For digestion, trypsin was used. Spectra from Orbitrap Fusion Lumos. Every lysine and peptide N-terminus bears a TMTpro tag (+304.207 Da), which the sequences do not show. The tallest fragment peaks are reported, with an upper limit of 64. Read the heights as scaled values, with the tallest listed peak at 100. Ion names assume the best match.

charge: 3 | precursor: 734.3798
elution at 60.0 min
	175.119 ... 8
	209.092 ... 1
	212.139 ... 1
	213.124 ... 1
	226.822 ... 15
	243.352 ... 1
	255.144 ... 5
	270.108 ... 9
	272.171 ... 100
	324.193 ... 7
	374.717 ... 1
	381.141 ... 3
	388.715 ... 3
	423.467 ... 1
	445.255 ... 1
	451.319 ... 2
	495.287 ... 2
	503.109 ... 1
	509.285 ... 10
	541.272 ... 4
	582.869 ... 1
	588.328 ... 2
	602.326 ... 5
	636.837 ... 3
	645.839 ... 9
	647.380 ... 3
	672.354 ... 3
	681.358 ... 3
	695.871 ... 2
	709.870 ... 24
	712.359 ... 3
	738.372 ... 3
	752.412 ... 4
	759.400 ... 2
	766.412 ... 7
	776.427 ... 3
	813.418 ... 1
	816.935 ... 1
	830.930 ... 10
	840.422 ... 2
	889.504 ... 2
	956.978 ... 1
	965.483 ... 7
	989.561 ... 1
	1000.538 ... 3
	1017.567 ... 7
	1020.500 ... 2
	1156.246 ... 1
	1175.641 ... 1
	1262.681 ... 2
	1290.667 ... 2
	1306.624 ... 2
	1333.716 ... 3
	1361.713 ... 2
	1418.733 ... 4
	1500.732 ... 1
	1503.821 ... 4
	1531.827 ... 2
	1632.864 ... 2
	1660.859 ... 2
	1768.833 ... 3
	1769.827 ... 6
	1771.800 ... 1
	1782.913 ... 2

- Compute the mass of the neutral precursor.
  From (m/z − 1.00728) × 3 we get 2200.118 Da.

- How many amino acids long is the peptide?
  Its length is 17 residues.

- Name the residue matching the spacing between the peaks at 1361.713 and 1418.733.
  The residue mass of glycine (G) is 57.021, which matches the gap of 57.020.

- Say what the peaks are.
  y1	175.119
y2	272.171
y5	541.272
y8	840.422
b3	647.380
b3²⁺	324.193
b4	776.427
b4²⁺	388.715
b5	889.504
b5²⁺	445.255
b6	1017.567
b6²⁺	509.285
b7²⁺	602.326
b8	1290.667
b8²⁺	645.839
b9	1361.713
b9²⁺	681.358
b10	1418.733
b10²⁺	709.870
b11	1531.827
b11²⁺	766.412
b12	1660.859
b12²⁺	830.930
b15²⁺	965.483
y2-NH3	255.144
b4-NH3	759.400
b6-NH3	1000.538
b8-H2O²⁺	636.837
b9-H2O²⁺	672.354
b15-NH3²⁺	956.978
a8	1262.681
a9	1333.716
a11	1503.821
a12	1632.864
internal-PGD	270.108

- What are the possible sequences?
  RADQ(+0.98)IQWSAGIEPGDPR (99%)

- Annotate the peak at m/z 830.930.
  Ion: b12²⁺. m/z: 830.930. Corresponds to the first 12 residues (RADQIQWSAGIE), charge 2+.

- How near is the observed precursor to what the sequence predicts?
  By calculation the m/z is 734.3805, which means an error of -1.0 ppm.